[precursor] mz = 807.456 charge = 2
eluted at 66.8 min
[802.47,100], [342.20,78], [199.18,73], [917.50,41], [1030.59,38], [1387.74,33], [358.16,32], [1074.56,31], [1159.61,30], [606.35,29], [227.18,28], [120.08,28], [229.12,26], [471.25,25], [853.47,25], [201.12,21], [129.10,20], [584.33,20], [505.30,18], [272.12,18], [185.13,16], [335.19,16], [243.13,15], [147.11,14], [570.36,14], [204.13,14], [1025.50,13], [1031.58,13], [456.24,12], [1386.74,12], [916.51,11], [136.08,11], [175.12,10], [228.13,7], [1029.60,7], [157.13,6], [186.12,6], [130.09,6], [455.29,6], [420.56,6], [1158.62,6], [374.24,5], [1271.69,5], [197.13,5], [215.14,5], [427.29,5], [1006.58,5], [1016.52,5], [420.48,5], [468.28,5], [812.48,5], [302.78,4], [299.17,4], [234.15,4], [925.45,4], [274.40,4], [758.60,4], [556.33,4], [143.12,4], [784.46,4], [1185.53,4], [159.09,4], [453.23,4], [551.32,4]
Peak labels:
147.11 → y1
234.15 → y2
335.19 → y3
505.30 → y5
606.35 → y6
802.47 → y8
917.50 → y9
1030.59 → y10
1159.61 → y11
1387.74 → y13
227.18 → b2
342.20 → b3
455.29 → b4
584.33 → b5
129.10 → y1-18
130.09 → y1-17
784.46 → y8-18
199.18 → a2
427.29 → a4
197.13 → int. PV
201.12 → int. VT
215.14 → int. LT
229.12 → int. ID
243.13 → int. LE
358.16 → int. DLE
468.28 → int. PVTGL
471.25 → int. IDLE
Possible peptides:
1. IIDLEIN(+0.98)PVTGLTSK	99%
Mods: deamidation on N7 | Molecular formula: C72H124N16O25 | Calculated mass: 1612.8924 Da | Matched intensity: 67% | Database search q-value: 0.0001 | Species: Drosophila melanogaster | Measured neutral mass: 1612.897 Da | Order not fixed by the main ion series: P8-V9, G11-L12

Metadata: Source organism: Drosophila melanogaster. Dissected flight muscle (30 flies per sample) processed with iST kit (trypsin); peptides separated on 25 cm C18 nanoLC column, 100 min gradient; Q Exactive HF, data-dependent top-10 acquisition, label-free. Sample details: material: flight muscle. Protein cleavage by trypsin. For these measurements the instrument was Q Exactive HF and fragmentation was done by HCD.